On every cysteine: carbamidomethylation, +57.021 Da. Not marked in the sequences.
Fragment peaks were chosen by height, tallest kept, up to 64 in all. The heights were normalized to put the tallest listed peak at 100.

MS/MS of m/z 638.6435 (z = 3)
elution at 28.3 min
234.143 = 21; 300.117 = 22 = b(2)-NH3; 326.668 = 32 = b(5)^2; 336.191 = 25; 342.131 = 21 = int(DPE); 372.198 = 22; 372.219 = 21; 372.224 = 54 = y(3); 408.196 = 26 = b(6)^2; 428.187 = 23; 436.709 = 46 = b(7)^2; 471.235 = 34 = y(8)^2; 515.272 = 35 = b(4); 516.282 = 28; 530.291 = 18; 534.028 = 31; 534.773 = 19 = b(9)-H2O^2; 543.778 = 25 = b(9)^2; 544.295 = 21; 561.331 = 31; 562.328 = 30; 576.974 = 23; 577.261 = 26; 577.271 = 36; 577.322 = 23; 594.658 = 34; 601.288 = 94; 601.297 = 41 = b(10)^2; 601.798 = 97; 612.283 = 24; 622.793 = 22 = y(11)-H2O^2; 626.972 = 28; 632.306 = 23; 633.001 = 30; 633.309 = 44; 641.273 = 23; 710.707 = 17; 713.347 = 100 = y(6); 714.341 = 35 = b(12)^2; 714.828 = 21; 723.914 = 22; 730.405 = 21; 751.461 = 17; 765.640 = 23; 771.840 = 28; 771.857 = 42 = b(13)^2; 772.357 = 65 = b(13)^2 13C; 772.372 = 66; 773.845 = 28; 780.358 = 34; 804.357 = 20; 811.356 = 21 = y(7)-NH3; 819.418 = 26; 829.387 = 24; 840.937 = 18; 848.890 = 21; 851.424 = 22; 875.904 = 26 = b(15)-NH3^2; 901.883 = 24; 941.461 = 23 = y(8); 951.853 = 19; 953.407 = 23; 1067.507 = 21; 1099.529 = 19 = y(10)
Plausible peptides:
1. RCVVHYGTLDPEDPQK (very high)
Elemental formula: C82H128N24O27S
Intensity explained: 36%
Bonds covered: 9 of 15
Species: Candidatus Lokiarchaeum
Measured neutral mass: 1912.909 Da
Residues the ladder does not order: R1-V4, P11-E12, P14-K16

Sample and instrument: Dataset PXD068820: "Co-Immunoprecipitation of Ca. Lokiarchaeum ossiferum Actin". Species of origin: Candidatus Lokiarchaeum ossiferum. Experimental condition: material: formaldehyde-crosslinked cell lysate; treatment: IgG beads (control); extract: immunoprecipitation, on-bead digest. Proteins were cut into peptides with trypsin. Note that the instrument was timsTOF HT.